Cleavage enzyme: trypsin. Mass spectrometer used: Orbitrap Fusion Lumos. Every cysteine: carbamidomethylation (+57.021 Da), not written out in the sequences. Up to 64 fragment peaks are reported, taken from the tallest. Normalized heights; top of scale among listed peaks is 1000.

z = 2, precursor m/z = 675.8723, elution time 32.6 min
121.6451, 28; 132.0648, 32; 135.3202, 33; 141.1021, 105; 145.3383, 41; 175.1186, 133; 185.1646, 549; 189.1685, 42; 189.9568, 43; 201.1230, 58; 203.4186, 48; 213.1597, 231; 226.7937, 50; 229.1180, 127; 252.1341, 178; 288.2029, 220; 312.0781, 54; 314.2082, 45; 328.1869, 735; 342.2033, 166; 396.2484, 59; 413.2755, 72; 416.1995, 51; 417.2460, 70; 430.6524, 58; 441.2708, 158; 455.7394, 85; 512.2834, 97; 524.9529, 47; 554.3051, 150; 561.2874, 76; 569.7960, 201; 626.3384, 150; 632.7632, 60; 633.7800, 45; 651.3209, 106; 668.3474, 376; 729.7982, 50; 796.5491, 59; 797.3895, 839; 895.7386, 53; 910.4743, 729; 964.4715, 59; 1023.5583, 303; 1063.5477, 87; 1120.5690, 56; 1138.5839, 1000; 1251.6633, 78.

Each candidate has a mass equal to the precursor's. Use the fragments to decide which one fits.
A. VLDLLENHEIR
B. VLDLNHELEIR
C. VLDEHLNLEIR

Which one? A, VLDLLENHEIR. Matched fragment ions of the b and y series: 18 for A, 15 for B and 12 for C.

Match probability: 0.99
Annotated peaks: 175.1186: y1, 185.1646: a2, 201.1230: LD-CO internal, 213.1597: b2, 229.1180: LD internal, 288.2029: y2, 328.1869: b3, 342.2033: LDL internal, 413.2755: a4, 417.2460: y3, 441.2708: b4, 455.7394: y7^2, 512.2834: y8^2, 554.3051: y4, 561.2874: y9-NH3^2, 569.7960: y9^2, 626.3384: y10^2, 651.3209: y5-NH3, 668.3474: y5, 797.3895: y6, 910.4743: y7, 1023.5583: y8, 1063.5477: b9, 1120.5690: y9-H2O, 1138.5839: y9, 1251.6633: y10